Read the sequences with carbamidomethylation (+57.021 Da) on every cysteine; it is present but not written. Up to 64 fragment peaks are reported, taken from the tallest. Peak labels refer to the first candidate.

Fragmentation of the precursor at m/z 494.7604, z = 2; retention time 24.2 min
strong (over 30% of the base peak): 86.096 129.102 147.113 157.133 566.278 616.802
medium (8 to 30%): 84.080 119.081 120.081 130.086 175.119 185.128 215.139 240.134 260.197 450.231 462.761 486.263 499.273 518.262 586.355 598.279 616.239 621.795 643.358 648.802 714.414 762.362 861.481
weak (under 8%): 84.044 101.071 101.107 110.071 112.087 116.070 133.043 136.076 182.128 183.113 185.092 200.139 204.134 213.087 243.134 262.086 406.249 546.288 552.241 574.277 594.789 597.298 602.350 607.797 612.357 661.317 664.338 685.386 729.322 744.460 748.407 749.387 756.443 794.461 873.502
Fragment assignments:
84.044: a1
84.080: immonium K-NH3
86.096: immonium L/I
101.071: immonium Q
101.107: immonium K
129.102: y1-H2O
130.086: y1-NH3
147.113: y1
240.134: b2
260.197: y2
462.761: precursor-CH4SO²⁺
552.241: b5-CH4SO
602.350: y5
616.239: b5
685.386: y6-CH4SO
729.322: b6
749.387: y6
Suggested sequence: [-17.0265]-QKM[+15.9949]NDILK (confident)
Modifications: cyclisation to pyroglutamate on the N-terminus and oxidation on M3 | Molecular formula: C42H73N11O14S | Calculated mass: 987.5059 Da | Mass error: +0.3 ppm | Share of listed intensity explained: 37% | Cleavages seen: 5 of 7 | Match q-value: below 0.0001 | Species: Prevotella intermedia | Precursor neutral mass: 987.506 Da

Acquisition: The sample comes from Prevotella intermedia ATCC 25611 = DSM 20706. Recorded for this sample: strain: ATCC 25611; medium: brain-heart infusion and tryptic soy broth with hemin, vitamin K and cysteine; time: 24 h growth. Digestion protease: trypsin. Which instrument? Orbitrap Fusion Lumos.